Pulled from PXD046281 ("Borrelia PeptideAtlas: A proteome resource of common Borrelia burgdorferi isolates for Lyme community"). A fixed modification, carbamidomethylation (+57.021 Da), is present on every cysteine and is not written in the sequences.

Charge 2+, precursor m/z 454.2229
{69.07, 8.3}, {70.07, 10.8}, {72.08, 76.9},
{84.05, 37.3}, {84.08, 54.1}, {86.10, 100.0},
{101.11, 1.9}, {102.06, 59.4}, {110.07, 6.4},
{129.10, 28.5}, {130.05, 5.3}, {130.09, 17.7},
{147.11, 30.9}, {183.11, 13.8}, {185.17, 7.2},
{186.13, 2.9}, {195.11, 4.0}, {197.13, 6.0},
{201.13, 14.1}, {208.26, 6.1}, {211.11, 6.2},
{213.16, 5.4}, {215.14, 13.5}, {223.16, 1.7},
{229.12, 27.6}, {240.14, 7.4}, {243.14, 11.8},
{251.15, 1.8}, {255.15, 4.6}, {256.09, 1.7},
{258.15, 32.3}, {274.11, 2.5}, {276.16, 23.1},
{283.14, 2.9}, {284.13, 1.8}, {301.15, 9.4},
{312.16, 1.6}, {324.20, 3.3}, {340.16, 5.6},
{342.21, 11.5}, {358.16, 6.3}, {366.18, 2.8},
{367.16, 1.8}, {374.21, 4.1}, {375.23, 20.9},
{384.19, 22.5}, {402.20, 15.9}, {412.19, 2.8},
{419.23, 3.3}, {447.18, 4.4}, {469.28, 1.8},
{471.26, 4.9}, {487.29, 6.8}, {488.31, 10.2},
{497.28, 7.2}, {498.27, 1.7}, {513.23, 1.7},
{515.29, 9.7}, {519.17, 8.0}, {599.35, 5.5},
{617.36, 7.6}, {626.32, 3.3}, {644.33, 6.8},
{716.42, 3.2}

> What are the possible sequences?
(+42.01)-M(+15.99)TEIVEK
Match probability: 0.99

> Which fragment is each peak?
72.08 [immonium V], 84.05 [immonium E-H2O], 84.08 [immonium K-NH3], 86.10 [immonium L/I], 101.11 [immonium K], 102.06 [immonium E], 129.10 [y1-H2O], 130.09 [y1-NH3], 147.11 [y1], 258.15 [y2-H2O], 276.16 [y2], 324.20 [internal-EIV-H2O], 342.21 [internal-EIV], 375.23 [y3], 471.26 [internal-EIVE], 488.31 [y4], 599.35 [y5-H2O], 617.36 [y5]